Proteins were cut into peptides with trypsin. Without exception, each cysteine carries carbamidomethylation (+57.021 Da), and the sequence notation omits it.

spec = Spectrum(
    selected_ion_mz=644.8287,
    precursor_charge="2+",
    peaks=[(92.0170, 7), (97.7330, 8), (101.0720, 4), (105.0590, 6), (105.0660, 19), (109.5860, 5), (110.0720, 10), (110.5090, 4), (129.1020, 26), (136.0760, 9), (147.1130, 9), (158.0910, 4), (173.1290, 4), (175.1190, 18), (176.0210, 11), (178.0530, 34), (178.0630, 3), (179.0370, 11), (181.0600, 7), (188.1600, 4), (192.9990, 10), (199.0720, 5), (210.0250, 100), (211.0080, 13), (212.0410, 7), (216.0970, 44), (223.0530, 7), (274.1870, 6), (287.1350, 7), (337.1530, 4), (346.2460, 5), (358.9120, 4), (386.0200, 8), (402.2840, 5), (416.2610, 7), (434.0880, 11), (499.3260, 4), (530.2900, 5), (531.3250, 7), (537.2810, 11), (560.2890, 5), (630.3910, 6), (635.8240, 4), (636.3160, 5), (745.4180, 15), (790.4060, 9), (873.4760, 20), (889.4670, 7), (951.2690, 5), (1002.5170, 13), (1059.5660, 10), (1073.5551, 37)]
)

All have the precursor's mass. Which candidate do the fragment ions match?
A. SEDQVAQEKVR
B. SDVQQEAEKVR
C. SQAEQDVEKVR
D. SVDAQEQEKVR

SQAEQDVEKVR, listed as C. The number of matched b and y ions is 4 for A, 4 for B, 12 for C and 4 for D.

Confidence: high
Annotated peaks:
y1: 175.1190
y2: 274.1870
y3: 402.2840
y4: 531.3250
y5: 630.3910
y6: 745.4180
y7: 873.4760
y8: 1002.5170
y9: 1073.5551
y9++: 537.2810
b2: 216.0970
b3: 287.1350
y1-NH3: 158.0910
b2-NH3: 199.0720
parent-H2O++: 635.8240
parent-NH3++: 636.3160
Imm-Q: 101.0720